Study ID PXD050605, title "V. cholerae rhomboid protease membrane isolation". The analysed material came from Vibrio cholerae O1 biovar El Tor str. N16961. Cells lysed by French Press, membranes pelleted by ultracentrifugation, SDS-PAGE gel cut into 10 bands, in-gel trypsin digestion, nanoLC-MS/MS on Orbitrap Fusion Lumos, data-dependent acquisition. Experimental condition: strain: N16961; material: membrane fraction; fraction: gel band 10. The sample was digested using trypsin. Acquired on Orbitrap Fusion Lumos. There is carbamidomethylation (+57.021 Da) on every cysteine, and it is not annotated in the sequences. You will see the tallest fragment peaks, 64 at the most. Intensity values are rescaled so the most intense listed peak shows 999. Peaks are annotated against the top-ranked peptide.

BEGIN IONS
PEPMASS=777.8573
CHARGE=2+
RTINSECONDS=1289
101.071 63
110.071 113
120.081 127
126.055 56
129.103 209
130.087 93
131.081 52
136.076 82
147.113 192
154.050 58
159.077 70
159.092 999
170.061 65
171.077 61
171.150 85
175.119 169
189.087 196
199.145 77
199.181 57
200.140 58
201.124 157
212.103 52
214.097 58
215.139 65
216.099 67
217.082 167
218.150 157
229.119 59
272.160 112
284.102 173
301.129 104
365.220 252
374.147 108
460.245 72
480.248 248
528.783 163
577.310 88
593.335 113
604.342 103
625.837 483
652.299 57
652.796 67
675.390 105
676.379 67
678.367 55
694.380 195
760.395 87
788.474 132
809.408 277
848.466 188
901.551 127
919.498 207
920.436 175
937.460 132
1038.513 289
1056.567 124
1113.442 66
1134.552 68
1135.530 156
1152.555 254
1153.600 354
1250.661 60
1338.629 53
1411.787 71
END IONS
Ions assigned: y1 +K at 147.113; y2 +A at 218.150; y3 +F at 365.220; y4 +D at 480.248; y5 +L at 593.335; y6 +T at 694.380; y7 +D at 809.408; y8 +Q at 937.460; y9 +T at 1038.513; y10 +N at 1152.555; y11 +W at 1338.629; b2 +SE at 217.082; y1-H2O at 129.103; y1-NH3 at 130.087; y2-H2O at 200.140; y2-NH3 at 201.124; y8-NH3 at 920.436; y10-H2O at 1134.552; y10-NH3 at 1135.530; a2 at 189.087; int. TL at 215.139; int. NT at 216.099; int. LD at 229.119; int. WN at 301.129; immonium Q at 101.071; immonium F at 120.081; immonium W at 159.092
Call: SEWNTQDTLDFAK, near certain, 99%
Modified residues: none
Molecular formula: C68H99N17O25
Calculated monoisotopic mass: 1553.6998 Da
Precursor error: +0.2 ppm
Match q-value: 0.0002
Protein: Lipoprotein (VC_A0125, Q9KN40)
Protein positions: 35-47
Order not shown by the fragments: S1-E2
Probable second peptide in the scan: FGTPPHAGLAFGLDR, 2+, precursor 778.40. Ions: y1 at 175.119; y8 at 848.466; y9 at 919.498; y10 at 1056.567; y12 at 1250.661